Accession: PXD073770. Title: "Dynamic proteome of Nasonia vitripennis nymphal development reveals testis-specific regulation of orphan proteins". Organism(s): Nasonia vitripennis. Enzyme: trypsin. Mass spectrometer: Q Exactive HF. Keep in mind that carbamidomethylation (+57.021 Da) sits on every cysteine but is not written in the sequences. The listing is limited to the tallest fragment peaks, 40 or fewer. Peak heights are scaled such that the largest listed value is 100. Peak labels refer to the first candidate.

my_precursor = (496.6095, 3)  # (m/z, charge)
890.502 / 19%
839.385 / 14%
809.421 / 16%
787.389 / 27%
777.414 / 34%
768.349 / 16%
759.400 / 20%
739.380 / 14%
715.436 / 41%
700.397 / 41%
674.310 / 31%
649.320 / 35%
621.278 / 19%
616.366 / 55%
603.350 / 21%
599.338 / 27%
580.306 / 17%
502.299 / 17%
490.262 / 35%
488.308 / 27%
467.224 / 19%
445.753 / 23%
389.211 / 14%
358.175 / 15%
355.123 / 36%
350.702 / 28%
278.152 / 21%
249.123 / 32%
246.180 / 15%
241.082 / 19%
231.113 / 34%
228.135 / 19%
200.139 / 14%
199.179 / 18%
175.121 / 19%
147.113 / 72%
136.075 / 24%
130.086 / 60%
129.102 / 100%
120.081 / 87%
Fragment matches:
| m/z | ion |
|---|---|
| 129.102 | y1-H2O |
| 147.113 | y1 |
| 130.086 | y1-NH3 |
| 355.123 | b3-NH3 |
| 649.320 | y5 |
| 777.414 | y6 |
| 445.753 | y7(2+) |
| 278.152 | y2 |
| 759.400 | y6-H2O |
| 890.502 | y7 |
| 467.224 | b4-H2O |
| 241.082 | b2-NH3 |
| 502.299 | y8(2+) |
| 580.306 | b5-H2O |
| 389.211 | y6(2+) |
Top hit: QENLLLKEEIMK (very strong)
Calculated mass: 1486.8065 Da; Precursor mass error: +0.1 ppm; Intensity explained: 42%; Bonds covered: 6 of 11; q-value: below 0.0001; From protein: MSP domain-containing protein (100114006, A0A7M7G1Q1); Position in protein: 198-209; Order not fixed by the main ion series: Q1-L4, E8-I10